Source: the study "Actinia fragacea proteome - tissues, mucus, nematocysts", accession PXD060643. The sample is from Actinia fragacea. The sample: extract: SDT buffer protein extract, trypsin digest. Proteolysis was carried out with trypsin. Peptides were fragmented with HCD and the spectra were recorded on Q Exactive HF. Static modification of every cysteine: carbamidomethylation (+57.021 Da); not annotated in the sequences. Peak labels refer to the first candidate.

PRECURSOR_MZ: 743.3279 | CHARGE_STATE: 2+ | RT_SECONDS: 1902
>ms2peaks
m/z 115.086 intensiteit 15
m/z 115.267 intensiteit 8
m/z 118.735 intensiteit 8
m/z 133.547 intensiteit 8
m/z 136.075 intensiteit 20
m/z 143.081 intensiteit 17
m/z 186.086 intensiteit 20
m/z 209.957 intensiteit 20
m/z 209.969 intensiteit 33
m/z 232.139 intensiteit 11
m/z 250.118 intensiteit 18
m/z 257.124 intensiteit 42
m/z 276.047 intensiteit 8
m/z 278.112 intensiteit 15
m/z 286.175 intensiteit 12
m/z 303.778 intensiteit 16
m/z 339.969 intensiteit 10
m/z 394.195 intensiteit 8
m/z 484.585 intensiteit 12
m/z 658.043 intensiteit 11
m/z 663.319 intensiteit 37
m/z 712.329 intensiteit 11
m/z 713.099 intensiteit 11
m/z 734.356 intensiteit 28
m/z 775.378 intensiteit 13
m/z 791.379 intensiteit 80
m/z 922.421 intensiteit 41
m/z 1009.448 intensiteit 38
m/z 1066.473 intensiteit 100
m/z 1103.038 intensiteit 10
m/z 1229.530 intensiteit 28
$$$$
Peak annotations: a2 115.086, imm(Y) 136.075, b2 143.081, internal AN 186.086, y2 232.139, internal NY-CO 250.118, b3 257.124, internal NY 278.112, y6 663.319, y7 734.356, y8 791.379, y9 922.421, y10 1009.448, y11 1066.473, y12 1229.530
Match: AANYGSMGASACLGR [0.99]
Formula: C59H96N20O21S2
Monoisotopic mass: 1484.6500 Da
Precursor error: -5.9 ppm
Matched intensity: 72%
Cleavages seen: 9 of 14
From protein: Uncharacterized protein LOC116295440 (LOC116295440, A0A6P8HRU5)
Position in protein: 983-997
Measured neutral mass: 1484.641 Da
Order not shown by the fragments: S10-L13, G14-R15